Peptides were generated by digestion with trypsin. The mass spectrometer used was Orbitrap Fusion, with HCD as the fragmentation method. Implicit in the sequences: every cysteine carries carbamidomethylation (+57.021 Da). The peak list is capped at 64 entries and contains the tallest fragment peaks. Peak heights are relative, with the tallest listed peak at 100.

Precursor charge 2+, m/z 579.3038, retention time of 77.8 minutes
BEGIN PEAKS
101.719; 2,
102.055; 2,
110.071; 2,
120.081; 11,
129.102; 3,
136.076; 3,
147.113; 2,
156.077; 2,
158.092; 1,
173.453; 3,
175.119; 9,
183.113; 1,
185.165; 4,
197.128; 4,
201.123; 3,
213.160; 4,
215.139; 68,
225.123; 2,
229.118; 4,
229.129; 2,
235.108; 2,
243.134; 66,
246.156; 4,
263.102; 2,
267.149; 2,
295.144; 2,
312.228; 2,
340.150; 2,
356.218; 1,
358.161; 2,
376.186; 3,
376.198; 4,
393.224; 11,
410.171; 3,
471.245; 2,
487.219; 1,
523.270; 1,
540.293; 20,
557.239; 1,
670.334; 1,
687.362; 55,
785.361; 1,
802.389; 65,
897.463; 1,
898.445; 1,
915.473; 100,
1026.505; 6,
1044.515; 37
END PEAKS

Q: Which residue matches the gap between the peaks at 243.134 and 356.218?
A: Subtraction gives 113.084, which matches the residue mass of leucine or isoleucine (L/I) (113.084).

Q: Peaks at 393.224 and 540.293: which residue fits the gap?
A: That is a gap of 147.069, so it matches phenylalanine (F) (residue mass 147.068).

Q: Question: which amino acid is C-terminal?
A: Arginine, symbol R.

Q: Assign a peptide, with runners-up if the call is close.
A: IEIDFFFAR, probability 99%

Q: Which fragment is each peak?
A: 102.055 = Imm-E, 120.081 = Imm-F, 158.092 = y1-NH3, 175.119 = y1, 201.123 = internal ID-CO, 215.139 = a2, 225.123 = b2-H2O, 229.118 = internal ID, 229.129 = y2-NH3, 235.108 = internal DF-CO, 243.134 = b2, 246.156 = y2, 263.102 = internal DF, 267.149 = internal FF-CO, 295.144 = internal FF, 340.150 = internal EID-H2O, 356.218 = b3, 358.161 = internal EID, 376.186 = internal IDF, 376.198 = y3-NH3, 393.224 = y3, 410.171 = internal DFF, 471.245 = b4, 523.270 = y4-NH3, 540.293 = y4, 557.239 = internal DFFF, 670.334 = y5-NH3, 687.362 = y5, 785.361 = y6-NH3, 802.389 = y6, 897.463 = y7-H2O, 898.445 = y7-NH3, 915.473 = y7, 1026.505 = y8-H2O, 1044.515 = y8

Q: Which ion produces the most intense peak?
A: You are looking at y7 at m/z 915.473, which corresponds to the last 7 residues (IDFFFAR), charge 1+.

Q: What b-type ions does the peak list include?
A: b2, b3 and b4.